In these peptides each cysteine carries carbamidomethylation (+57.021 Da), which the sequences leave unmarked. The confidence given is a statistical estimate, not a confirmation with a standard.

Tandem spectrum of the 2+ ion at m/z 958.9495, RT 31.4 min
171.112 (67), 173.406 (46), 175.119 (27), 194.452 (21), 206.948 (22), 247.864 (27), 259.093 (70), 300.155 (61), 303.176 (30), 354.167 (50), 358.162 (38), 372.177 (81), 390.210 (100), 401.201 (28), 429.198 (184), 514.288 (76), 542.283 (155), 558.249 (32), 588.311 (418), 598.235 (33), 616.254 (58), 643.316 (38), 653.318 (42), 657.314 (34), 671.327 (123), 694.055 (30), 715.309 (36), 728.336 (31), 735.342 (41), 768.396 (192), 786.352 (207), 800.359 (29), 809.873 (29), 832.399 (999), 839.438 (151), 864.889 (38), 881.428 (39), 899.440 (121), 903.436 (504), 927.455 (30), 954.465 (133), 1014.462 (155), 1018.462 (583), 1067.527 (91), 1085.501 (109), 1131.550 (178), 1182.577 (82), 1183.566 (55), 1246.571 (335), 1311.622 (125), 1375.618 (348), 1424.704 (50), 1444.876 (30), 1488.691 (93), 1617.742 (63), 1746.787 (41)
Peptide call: AVEELEDLDAPM(+15.99)PTSQR
Match confidence: near certain
Modified residues: oxidation on M12
Elemental formula: C79H129N21O32S
Error: +0.6 ppm
Matched intensity: 90%
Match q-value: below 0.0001
Observed mass: 1915.884 Da
Stretches of unproven order: A1-V2, P13-T14
Peak labels:
| m/z | ion |
|---|---|
| 175.12 | y1 |
| 303.18 | y2 |
| 390.21 | y3 |
| 588.31 | y5 |
| 735.34 | y6 |
| 832.40 | y7 |
| 903.44 | y8 |
| 1018.46 | y9 |
| 1131.55 | y10 |
| 1246.57 | y11 |
| 1375.62 | y12 |
| 1488.69 | y13 |
| 1617.74 | y14 |
| 1746.79 | y15 |
| 171.11 | b2 |
| 300.16 | b3 |
| 429.20 | b4 |
| 542.28 | b5 |
| 671.33 | b6 |
| 786.35 | b7 |
| 899.44 | b8 |
| 1014.46 | b9 |
| 1085.50 | b10 |
| 768.40 | y7-CH4SO |
| 839.44 | y8-CH4SO |
| 954.47 | y9-CH4SO |
| 1182.58 | y11-CH4SO |
| 1311.62 | y12-CH4SO |
| 1424.70 | y13-CH4SO |
| 864.89 | y15-H2O++ |
| 653.32 | b6-H2O |
| 881.43 | b8-H2O |
| 401.20 | a4 |
| 514.29 | a5 |
| 259.09 | internal-EE |
| 354.17 | internal-EEL-H2O |
| 358.16 | internal-VEE |
| 372.18 | internal-EEL |

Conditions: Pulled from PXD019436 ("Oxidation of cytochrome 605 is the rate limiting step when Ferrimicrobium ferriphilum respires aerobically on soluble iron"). Species of origin: Ferrimicrobium acidiphilum DSM 19497. Sample conditions: strain: DSM 19497; material: cells. enzyme=trypsin. Instrument and fragmentation method: Orbitrap Fusion, HCD.